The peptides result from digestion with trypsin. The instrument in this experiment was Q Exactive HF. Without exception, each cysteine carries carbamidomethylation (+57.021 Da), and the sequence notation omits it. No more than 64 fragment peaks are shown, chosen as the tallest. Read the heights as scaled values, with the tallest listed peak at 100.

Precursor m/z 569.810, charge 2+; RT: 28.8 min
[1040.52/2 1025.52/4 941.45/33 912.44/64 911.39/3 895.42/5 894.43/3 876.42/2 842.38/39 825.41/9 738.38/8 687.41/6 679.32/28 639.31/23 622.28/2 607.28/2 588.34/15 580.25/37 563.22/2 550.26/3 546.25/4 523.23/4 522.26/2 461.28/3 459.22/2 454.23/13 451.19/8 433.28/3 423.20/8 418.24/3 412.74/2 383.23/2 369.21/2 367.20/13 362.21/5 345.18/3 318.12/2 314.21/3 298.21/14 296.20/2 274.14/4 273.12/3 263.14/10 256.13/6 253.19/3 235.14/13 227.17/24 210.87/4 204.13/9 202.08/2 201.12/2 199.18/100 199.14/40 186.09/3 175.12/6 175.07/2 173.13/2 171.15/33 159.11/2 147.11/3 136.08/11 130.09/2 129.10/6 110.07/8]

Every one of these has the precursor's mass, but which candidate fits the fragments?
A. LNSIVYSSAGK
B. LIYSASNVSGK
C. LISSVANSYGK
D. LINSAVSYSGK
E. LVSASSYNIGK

C, peptide LISSVANSYGK. Matched b and y fragment ions: 4 for A, 5 for B, 11 for C, 6 for D and 3 for E.

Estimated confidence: 99%
Assigned peaks:
  199.18 a2
  912.44 y9
  227.17 b2
  639.31 y6
  454.23 y4
  367.20 y3
  136.08 immonium Y
  204.13 y2
  825.41 y8
  738.38 y7
  129.10 y1-H2O
  256.13 internal SSV-H2O
  895.42 y9-NH3
  274.14 internal SSV
  1025.52 y10
  273.12 internal ANS
  147.11 y1
  314.21 b3
  894.43 y9-H2O
  550.26 y5-H2O
  345.18 internal SSVA
  186.09 internal AN
  173.13 internal IS-CO
  175.07 internal SS
  130.09 y1-NH3
  201.12 internal IS
  383.23 b4-H2O
  622.28 y6-NH3
  296.20 b3-H2O
  202.08 internal NS